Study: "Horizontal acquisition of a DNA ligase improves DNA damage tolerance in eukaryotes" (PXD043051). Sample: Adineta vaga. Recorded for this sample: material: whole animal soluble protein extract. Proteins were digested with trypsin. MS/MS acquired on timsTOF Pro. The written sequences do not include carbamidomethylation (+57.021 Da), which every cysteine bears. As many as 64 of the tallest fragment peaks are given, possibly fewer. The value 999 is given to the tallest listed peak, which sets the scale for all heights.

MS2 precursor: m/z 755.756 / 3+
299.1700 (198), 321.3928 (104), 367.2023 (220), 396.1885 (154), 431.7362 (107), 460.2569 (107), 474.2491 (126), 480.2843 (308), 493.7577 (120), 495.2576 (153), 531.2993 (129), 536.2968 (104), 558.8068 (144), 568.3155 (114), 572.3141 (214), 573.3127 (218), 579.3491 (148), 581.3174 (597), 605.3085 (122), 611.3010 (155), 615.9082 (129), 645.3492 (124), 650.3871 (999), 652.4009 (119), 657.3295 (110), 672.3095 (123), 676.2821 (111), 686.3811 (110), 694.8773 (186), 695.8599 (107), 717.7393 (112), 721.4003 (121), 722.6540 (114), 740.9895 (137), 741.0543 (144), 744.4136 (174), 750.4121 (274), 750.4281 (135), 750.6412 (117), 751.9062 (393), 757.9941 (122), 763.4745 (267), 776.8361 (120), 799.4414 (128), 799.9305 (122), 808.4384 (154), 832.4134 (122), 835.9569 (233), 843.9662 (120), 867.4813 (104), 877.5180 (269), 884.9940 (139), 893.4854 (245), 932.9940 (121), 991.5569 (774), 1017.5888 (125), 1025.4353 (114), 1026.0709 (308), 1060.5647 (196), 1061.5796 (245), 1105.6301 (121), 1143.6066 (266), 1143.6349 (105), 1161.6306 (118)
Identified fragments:
- 299.1700: int NLA
- 367.2023: y3
- 480.2843: y4
- 572.3141: b12-H2O++
- 579.3491: y5
- 581.3174: b12++
- 650.3871: y6
- 694.8773: b14++
- 750.4281: y15-H2O++
- 751.9062: b15++
- 763.4745: y7
- 799.4414: b16-H2O++
- 799.9305: b16-NH3++
- 808.4384: b16++
- 843.9662: b17++
- 867.4813: y17-H2O++
- 877.5180: y8
- 884.9940: b18-NH3++
- 893.4854: b18++
- 991.5569: y9
- 1026.0709: y20++
- 1060.5647: b11
- 1143.6066: b12-H2O
- 1161.6306: b12
Top hit: TLGLEHPAVAATLNNLAVLYGK, probability 0.90
Modifications: none
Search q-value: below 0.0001